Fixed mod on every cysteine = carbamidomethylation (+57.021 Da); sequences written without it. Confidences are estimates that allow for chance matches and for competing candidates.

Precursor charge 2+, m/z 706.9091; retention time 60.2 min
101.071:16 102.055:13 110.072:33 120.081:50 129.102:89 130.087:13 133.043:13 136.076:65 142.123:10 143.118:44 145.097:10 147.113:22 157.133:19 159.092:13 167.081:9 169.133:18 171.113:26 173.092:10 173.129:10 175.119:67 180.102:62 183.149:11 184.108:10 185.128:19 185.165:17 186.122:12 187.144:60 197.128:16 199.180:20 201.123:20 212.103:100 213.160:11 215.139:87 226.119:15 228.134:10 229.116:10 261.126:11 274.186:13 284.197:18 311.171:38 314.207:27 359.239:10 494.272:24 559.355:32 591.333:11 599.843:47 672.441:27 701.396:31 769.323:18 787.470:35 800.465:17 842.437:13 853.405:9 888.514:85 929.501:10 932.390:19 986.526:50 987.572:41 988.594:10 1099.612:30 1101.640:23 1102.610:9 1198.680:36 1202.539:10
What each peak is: y1 +R 175.119; y2 +V 274.186; y7 701.396; y8 +V 800.465; y9 +E 929.501; y10 +G 986.526; y11 +L 1099.612; y12 +V 1198.680; y12++ 599.843; b2 +TL 215.139; b3 +V 314.207; y12-NH3++ 591.333; b2-H2O 197.128; a2 187.144; imm E 102.055
Peptide call: TLVLGEVGLAGEVR
Confidence: 99%
PTMs: none
Chemical formula: C62H109N17O20
Calculated mass: 1411.8035 Da
Backbone bonds with an ion: 8 of 13
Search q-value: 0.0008
Order not fixed by the main ion series: T1-L2, G8-E12
Probably mixed in: LTPNVTDITVLAR (2+), giving y3 359.239; y5 559.355; y6 672.441; y7 787.470; y8 888.514

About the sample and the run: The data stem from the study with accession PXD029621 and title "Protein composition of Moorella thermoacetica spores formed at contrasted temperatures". Sample origin: Moorella thermoacetica ATCC 39073. Sample conditions: strain: ATCC 39073; material: spores; treatment: sporulation at 55 °C; medium: meat liver agar; extract: total spore protein extract. Digestion was done with trypsin. Note that the data were acquired on Exactive Plus with HCD fragmentation.